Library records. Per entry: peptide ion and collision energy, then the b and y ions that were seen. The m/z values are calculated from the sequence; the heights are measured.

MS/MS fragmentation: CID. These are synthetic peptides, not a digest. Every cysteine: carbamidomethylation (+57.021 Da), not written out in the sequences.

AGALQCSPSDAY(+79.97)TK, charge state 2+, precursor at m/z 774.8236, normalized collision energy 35
248.160:60 y2
313.187:130 b4
431.173:20 y7++
441.246:170 b5
474.689:20 y8++
491.190:320 y3
554.704:20 y9++
562.227:300 y4
601.276:250 b6
618.734:220 y10++
675.276:320 y11++
677.254:130 y5
688.308:230 b7
710.794:110 y12++
739.305:40 y13++
764.286:120 y6
861.339:999 y7
872.393:50 b9
948.371:899 y8
987.420:170 b10
1058.457:160 b11
1108.402:360 y9
1236.460:30 y10
1301.487:160 b12
1349.544:10 y11
1402.534:50 b13

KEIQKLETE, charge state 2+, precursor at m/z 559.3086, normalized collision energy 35
249.108:516 y2
258.145:129 b2
371.229:258 b3
435.258:129 b7++
485.782:999 b8++
491.235:32 y4
495.261:64 y8++
499.287:258 b4
619.330:258 y5
627.382:161 b5
740.466:419 b6
747.388:193 y6
860.472:709 y7
869.509:483 b7
970.557:97 b8
989.515:677 y8

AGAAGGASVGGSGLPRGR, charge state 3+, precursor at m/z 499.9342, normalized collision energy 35
200.103:70 b3
243.151:70 y4++
271.140:80 b4
299.693:40 y5++
328.162:60 b5
385.183:20 b6
400.230:30 y8++
428.741:130 y9++
456.220:30 b7
478.275:70 y10++
485.294:10 y4
521.791:200 y11++
557.310:100 y12++
585.821:190 y13++
614.331:999 y14++
649.850:220 y15++
685.368:60 y16++
713.879:30 y17++